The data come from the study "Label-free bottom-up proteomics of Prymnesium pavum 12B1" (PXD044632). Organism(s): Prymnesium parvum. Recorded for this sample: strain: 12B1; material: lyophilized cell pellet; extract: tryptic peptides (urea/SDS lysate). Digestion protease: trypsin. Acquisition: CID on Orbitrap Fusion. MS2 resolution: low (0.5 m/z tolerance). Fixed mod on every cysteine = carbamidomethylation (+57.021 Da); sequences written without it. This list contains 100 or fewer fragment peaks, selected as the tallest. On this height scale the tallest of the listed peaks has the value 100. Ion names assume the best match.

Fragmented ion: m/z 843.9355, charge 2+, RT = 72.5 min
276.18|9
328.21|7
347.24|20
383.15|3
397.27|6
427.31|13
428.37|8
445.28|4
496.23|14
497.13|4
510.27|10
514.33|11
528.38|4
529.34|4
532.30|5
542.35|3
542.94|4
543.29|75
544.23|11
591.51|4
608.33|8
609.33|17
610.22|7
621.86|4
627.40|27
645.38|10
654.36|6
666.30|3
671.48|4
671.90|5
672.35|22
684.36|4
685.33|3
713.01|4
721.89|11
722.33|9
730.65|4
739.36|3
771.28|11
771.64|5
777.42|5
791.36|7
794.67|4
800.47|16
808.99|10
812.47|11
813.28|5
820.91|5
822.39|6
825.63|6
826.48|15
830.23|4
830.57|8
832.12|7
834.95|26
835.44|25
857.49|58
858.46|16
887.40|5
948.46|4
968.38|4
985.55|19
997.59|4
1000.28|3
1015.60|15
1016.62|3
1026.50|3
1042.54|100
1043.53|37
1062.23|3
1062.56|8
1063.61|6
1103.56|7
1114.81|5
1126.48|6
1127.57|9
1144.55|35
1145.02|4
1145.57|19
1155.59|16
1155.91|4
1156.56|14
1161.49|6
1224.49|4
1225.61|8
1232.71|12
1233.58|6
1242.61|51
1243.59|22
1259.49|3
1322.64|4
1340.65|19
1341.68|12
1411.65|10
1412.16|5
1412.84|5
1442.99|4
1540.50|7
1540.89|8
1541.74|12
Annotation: y2+ +EK = 276.18; y3+ +A = 347.24; y5+ +PV = 543.29; y6+ +E = 672.35; y7+ +Q = 800.47; y8+ +G = 857.49; y9+ +Q = 985.55; y10+ +G = 1042.54; y11+ +L = 1155.59; y12+ +S = 1242.61; y12++ = 621.86; y13+ +V = 1341.68; y13++ = 671.48; y14++ +T = 721.89; b4+ = 445.28; b5+ +S = 532.30; b6+ +L = 645.38; b8+ +GQ = 830.57; b9+ +G = 887.40; b10+ +Q = 1015.60; b11+ +E = 1144.55; b13+ +PV = 1340.65; b14+ +A = 1411.65; b15+ +E = 1540.89; y6-H2O+ = 654.36; y9-NH3+ = 968.38; y12-NH3+ = 1225.61; b3-H2O+ = 328.21; b4-H2O+ = 427.31; b5-H2O+ = 514.33; b6-H2O+ = 627.40; b7-H2O+ = 684.36; b8-H2O+ = 812.47; b10-H2O+ = 997.59; b11-H2O+ = 1126.48; b11-NH3+ = 1127.57; b13-H2O+ = 1322.64; p-H2O++ = 834.95; y5+ M+1 = 544.23; b8-H2O+ M+1 = 813.28; y8+ M+1 = 858.46; b10+ M+1 = 1016.62; y10+ M+1 = 1043.53; y12+ M+1 = 1243.59
Matches:
1. LMTVSLGQGQEPVAEK - 99%
Modified residues: none
Molecular formula: C72H123N19O25S
Calculated monoisotopic mass: 1685.8658 Da
Precursor error: -5.6 ppm
Backbone bonds with an ion: 13 of 15
Source protein: Uncharacterized protein (AB1Y20_001598, A0AB34K876)
Organism: Prymnesium parvum
Precursor neutral mass: 1685.856 Da